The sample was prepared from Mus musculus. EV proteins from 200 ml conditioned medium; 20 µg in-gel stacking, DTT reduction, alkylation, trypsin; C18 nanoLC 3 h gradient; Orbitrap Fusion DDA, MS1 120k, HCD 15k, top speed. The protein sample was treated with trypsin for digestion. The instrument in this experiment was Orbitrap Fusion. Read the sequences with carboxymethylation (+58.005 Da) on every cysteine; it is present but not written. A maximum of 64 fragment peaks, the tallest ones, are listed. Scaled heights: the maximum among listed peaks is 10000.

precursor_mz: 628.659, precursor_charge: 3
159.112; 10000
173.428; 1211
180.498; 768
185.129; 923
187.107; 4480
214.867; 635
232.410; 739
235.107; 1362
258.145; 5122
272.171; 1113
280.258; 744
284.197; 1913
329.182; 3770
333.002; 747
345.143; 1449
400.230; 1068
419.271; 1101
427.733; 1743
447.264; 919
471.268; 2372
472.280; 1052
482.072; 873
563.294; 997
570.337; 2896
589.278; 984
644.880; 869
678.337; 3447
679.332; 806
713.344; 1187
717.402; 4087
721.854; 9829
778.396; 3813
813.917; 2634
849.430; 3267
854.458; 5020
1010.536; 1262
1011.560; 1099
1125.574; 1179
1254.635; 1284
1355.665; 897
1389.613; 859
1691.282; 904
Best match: SVAAISTEDGVHFVAGAPR
Estimated probability: 0.99
Alternative assignments: none close
Mods: none; Molecular formula: C82H130N24O27; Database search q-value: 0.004; From protein: Integrin alpha-2 (Itga2, Q62469); Precursor neutral mass: 1882.955 Da; Order not shown by the fragments: S1-V2, D9-V11, G16-A17, P18-R19
Interpreted peaks: 272.171 y2; 400.230 y4; 471.268 y5; 570.337 y6; 717.402 y7; 854.458 y8; 427.733 y8^2+; 1125.574 y11; 563.294 y11^2+; 1254.635 y12; 1355.665 y13; 678.337 y13^2+; 721.854 y14^2+; 778.396 y15^2+; 813.917 y16^2+; 849.430 y17^2+; 187.107 b2; 258.145 b3; 329.182 b4; 713.344 y14-NH3^2+; 159.112 a2; 185.129 internal AI